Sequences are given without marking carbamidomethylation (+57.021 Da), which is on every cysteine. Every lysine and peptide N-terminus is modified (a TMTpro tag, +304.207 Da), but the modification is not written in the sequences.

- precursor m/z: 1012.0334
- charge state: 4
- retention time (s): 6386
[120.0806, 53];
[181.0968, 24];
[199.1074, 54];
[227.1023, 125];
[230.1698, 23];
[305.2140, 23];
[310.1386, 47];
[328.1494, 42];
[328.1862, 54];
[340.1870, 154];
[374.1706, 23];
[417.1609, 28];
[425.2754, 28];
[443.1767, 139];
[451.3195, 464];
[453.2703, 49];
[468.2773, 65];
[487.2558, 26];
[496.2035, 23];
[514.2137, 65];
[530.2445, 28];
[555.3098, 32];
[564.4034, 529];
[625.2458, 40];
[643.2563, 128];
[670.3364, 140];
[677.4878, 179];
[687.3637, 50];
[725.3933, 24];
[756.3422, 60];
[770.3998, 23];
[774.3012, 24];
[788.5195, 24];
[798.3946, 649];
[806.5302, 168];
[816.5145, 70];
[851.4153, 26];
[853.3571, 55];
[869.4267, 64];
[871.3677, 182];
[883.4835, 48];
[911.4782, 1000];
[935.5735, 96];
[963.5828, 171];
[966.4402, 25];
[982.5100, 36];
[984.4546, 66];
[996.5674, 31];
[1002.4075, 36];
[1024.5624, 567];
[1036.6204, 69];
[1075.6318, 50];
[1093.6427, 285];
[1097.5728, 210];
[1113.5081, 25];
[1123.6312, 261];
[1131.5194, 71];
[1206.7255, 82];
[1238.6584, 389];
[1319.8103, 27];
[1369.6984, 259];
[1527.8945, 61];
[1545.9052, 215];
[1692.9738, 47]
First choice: YSDQLIVDMPTEDAELDLFPELIGTEEIIK
Probability correct: 0.99
Formula: C170[13C]14H292N34[15N]4O60S
Explained intensity: 84%
Bond coverage: 20 of 29
Protein's organism: Rattus norvegicus
Matched peaks: 451.3195 is y1, 564.4034 is y2, 677.4878 is y3, 806.5302 is y4, 935.5735 is y5, 1036.6204 is y6, 1093.6427 is y7, 1206.7255 is y8, 1319.8103 is y9, 1545.9052 is y11, 1692.9738 is y12, 468.2773 is b1, 555.3098 is b2, 670.3364 is b3, 798.3946 is b4, 911.4782 is b5, 1024.5624 is b6, 1123.6312 is b7, 1238.6584 is b8, 1369.6984 is b9, 788.5195 is y4-H2O, 1075.6318 is y7-H2O, 1527.8945 is y11-H2O, 770.3998 is a4, 883.4835 is a5, 996.5674 is a6, 181.0968 is internal PT-H2O, 199.1074 is internal PT, 227.1023 is internal PE, 310.1386 is internal PTE-H2O, 328.1494 is internal PTE, 328.1862 is internal IVD, 340.1870 is internal PEL, 374.1706 is internal FPE, 417.1609 is internal TEDA, 443.1767 is internal PTED, 453.2703 is internal PELI, 487.2558 is internal LFPE, 514.2137 is internal PTEDA, 643.2563 is internal PTEDAE, 120.0806 is Imm-F, 305.2140 is whole tag

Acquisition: This sample is of Rattus norvegicus origin. Peptides were generated by digestion with trypsin. The mass spectrometer used for acquisition was Q Exactive HF.